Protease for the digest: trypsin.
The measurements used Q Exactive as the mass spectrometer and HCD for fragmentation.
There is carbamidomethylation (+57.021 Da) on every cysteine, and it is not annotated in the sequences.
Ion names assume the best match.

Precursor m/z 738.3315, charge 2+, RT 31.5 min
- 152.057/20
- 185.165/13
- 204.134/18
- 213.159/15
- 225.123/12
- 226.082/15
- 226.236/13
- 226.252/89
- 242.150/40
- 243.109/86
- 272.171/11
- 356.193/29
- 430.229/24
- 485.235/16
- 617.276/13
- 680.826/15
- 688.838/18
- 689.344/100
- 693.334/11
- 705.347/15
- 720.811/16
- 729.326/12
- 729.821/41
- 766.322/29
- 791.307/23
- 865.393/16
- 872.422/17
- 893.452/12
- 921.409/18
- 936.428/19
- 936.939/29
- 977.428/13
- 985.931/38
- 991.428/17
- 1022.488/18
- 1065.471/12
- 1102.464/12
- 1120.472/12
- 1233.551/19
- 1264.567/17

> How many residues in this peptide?
13 residues.

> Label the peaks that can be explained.
204.134 y2 +GK, 430.229 y4 +PE, 791.307 y7 +GHS[Phospho], 991.428 y9 +SI, 1120.472 y10 +E, 1233.551 y11 +L, 617.276 y11^2, 243.109 b2 +NQ, 356.193 b3 +L, 485.235 b4 +E, 693.334 y7-H3PO4, 893.452 y9-H3PO4, 1022.488 y10-H3PO4, 1102.464 y10-H2O, 226.082 b2-NH3, 689.344 precursor-H3PO4^2, 729.326 precursor-H2O^2, 729.821 precursor-NH3^2, 242.150 internal QL

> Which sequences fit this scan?
NQLESIGHS[Phospho]PEGK
Estimated confidence: 0.99

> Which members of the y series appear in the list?
y2, y4, y7, y9, y10 and y11.